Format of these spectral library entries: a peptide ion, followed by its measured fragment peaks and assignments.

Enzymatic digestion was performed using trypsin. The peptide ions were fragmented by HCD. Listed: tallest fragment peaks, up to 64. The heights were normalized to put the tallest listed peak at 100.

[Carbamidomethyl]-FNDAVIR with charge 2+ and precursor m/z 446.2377
70.07/5% | 72.08/12% <imm. V> | 84.08/9% | 86.10/11% <imm. L/I> | 92.68/3%
99.06/1% | 105.00/2% | 110.07/3% | 120.08/24% <imm. F> | 129.10/6%
130.09/2% | 132.08/32% | 136.08/4% | 138.09/7% | 147.11/3%
158.09/2% <y1-NH3> | 175.12/18% <y1> | 177.10/100% <a1> | 213.16/1% <int(VI)> | 230.08/3% <int(ND)>
230.11/3% | 232.11/12% | 246.12/2% | 271.18/5% <y2-NH3> | 274.12/7%
286.14/1% <int(DAV)> | 288.20/13% <y2> | 291.14/1% <a2> | 301.11/5% <int(NDA)> | 319.14/3% <b2>
360.03/1% | 372.12/3% | 387.27/16% <y3> | 389.15/3% | 400.19/2% <int(NDAV)>
415.16/6% | 415.21/2% | 416.22/4% | 416.47/2% | 423.73/2%
434.17/3% <b3> | 437.73/2% <p-NH3(2+)> | 443.16/2% | 458.31/18% <y4> | 460.18/2%
470.24/2% | 470.58/3% | 531.28/2% | 573.34/23% <y5> | 652.34/1%
670.35/9% <y6-NH3> | 682.35/2% | 687.38/23% <y6> | 698.35/2% | 699.38/3%
Probability correct: 90%

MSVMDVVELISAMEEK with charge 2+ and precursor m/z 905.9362
129.10/6% <y1-H2O> | 130.44/3% | 138.09/10% | 146.03/4% | 147.11/7% <y1>
164.29/4% | 187.11/12% <int(SV)> | 191.08/10% <a2> | 201.07/43% <b2-H2O> | 215.10/7% <int(DV)>
219.08/30% <b2> | 247.07/8% <int(MD)> | 295.27/6% | 297.70/6% | 300.14/78% <b3-H2O>
318.15/53% <b3> | 346.14/42% <int(VMD)> | 387.19/13% <y3-H2O> | 405.20/24% <y3> | 415.16/24%
433.17/24% <int(SVMD)> | 443.21/6% | 445.21/6% <int(VMDV)> | 447.13/8% | 449.19/7% <b4>
514.23/36% | 536.24/32% <y4> | 546.20/11% <b5-H2O> | 564.22/24% <b5> | 607.27/42% <y5>
661.30/7% | 694.30/96% <y6> | 728.30/7% | 807.39/50% <y7> | 807.54/8%
920.48/28% <y8> | 970.96/10% | 1049.52/76% <y9> | 1130.56/14% <y10-H2O> | 1148.58/100% <y10>
1247.65/12% <y11> | 1362.70/44% <y12> | 1363.68/40% | 1493.73/48% <y13> | 1743.79/10%
Probability correct: 99%

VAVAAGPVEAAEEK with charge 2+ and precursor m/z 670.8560
129.10/6% <y1-H2O> | 130.09/5% <y1-NH3> | 138.09/40% | 143.12/50% <a2> | 147.11/6% <y1>
155.12/7% | 169.13/10% <int(PV-CO)> | 171.11/100% <b2> | 187.09/13% | 197.13/13% <int(PV)>
201.12/56% | 225.16/18% | 232.14/31% | 233.10/29% | 240.13/5%
242.15/30% <int(AVA)> | 251.11/7% | 254.15/6% <int(GPV)> | 258.15/7% <y2-H2O> | 270.18/46% <b3>
271.18/5% | 276.16/7% <y2> | 285.19/5% | 296.20/6% | 299.17/7% <int(VAAG)>
313.19/34% <int(AVAA)> | 313.22/9% <a4> | 326.17/6% <int(PVE)> | 328.69/5% | 341.22/21% <b4>
342.22/6% | 347.17/9% | 367.23/6% | 370.21/11% | 384.26/7% <a5>
387.19/6% <y3-H2O> | 397.21/5% <int(PVEA)> | 405.20/5% <y3> | 412.26/9% <b5> | 436.72/9% <y8(2+)>
441.28/5% | 465.23/5% <y9(2+)> | 476.24/12% <y4> | 484.23/6% | 500.75/5% <y10(2+)>
525.27/6% | 536.27/6% <y11(2+)> | 547.27/16% <y5> | 581.25/13% | 581.82/7%
585.80/10% <y12(2+)> | 609.34/20% | 609.84/25% | 654.33/10% | 676.31/15% <y6>
872.43/41% <y8> | 921.44/5% | 929.46/75% <y9> | 1000.49/56% <y10> | 1071.53/50% <y11>
1091.55/33% | 1123.52/22% | 1141.53/31% | 1170.60/11% <y12>
Probability correct: 99%

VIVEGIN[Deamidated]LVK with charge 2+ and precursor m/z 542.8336
84.04/2% <imm. E-H2O> | 84.08/5% <imm. K-NH3> | 86.10/88% <imm. L/I> | 92.68/2% | 96.95/2%
102.06/5% <imm. E> | 120.08/2% | 129.10/6% <y1-H2O> | 130.09/5% <y1-NH3> | 136.08/2%
143.12/3% | 147.11/12% <y1> | 171.15/56% | 181.10/2% | 183.15/5%
185.16/100% <a2> | 199.14/37% | 199.18/3% | 201.12/12% <int(VE-CO)> | 209.09/3%
211.14/6% | 213.16/55% <b2> | 215.14/2% | 218.15/5% | 229.12/17% <int(VE)>
246.18/5% <y2> | 247.13/2% | 286.14/9% <int(VEG)> | 294.18/2% | 312.23/5% <b3>
324.23/3% | 328.19/8% <int(N[Deamidated]LV)> | 331.23/4% | 342.20/2% <int(IVE)> | 359.26/5% <y3>
371.23/4% | 378.25/6% | 397.17/4% | 399.22/3% <int(IVEG)> | 407.26/6%
415.18/4% <int(EGIN[Deamidated])> | 425.28/2% | 432.28/12% | 436.76/4% <y8(2+)> | 474.29/6% <y4>
498.29/2% <b5> | 500.27/2% | 514.25/4% | 518.30/2% | 528.27/3%
536.30/2% | 545.37/5% | 599.34/3% | 627.33/3% | 644.40/17% <y6>
658.45/3% | 755.51/19% | 772.46/2% | 773.44/17% <y7> | 866.54/3%
871.53/6% | 872.51/53% <y8> | 884.54/15% | 985.60/3% <y9>
Probability correct: 99%